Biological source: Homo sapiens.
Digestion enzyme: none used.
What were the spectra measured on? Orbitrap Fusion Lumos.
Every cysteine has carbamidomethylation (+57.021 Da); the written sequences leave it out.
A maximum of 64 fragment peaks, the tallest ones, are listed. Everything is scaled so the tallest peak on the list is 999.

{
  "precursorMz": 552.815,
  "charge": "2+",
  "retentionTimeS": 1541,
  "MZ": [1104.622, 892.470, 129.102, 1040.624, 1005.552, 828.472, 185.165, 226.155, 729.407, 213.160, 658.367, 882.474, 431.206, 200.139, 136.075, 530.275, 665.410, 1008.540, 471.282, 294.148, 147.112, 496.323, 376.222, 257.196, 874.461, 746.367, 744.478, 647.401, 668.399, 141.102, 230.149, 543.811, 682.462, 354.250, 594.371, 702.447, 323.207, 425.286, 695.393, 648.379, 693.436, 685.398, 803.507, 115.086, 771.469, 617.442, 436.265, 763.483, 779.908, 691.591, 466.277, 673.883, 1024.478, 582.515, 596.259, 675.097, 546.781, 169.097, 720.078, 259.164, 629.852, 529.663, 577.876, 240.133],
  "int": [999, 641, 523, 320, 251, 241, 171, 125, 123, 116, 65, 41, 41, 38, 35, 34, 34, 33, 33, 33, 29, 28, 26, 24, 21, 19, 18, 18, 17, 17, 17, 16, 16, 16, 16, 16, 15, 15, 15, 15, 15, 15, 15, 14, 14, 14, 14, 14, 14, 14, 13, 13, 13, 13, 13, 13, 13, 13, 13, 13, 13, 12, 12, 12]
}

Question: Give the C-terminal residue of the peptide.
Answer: K (lysine).

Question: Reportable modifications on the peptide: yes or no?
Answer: Yes, modified as follows: oxidation on M8.

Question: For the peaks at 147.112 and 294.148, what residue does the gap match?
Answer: Observed difference: 147.036. Matching residue: methionine (M) with oxidation. Residue mass: 147.035.

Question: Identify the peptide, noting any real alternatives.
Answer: VLYAKVHM(+15.99)K
ID confidence: very high

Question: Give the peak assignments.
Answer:
129.102  y1-H2O
136.075  Imm-Y
147.112  y1
185.165  a2
213.160  b2
230.149  y2-CH4SO
294.148  y2
376.222  b3
431.206  y3
436.265  int(AKVH)
466.277  y4-CH4SO
530.275  y4
543.811  precursor-H2O 2+
594.371  y5-CH4SO
658.367  y5
665.410  y6-CH4SO
729.407  y6
828.472  y7-CH4SO
892.470  y7
1005.552  y8
1104.622  precursor

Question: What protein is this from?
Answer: Activating signal cointegrator 1 complex subunit 1 (ASCC1, Q8N9N2), residues 264 to 272.

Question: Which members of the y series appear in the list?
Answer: y1, y2, y3, y4, y5, y6, y7 and y8.

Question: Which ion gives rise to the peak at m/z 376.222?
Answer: What appears at m/z 376.222 is b3, namely the first 3 residues (VLY), charge 1+.

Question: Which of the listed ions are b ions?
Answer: b2 and b3.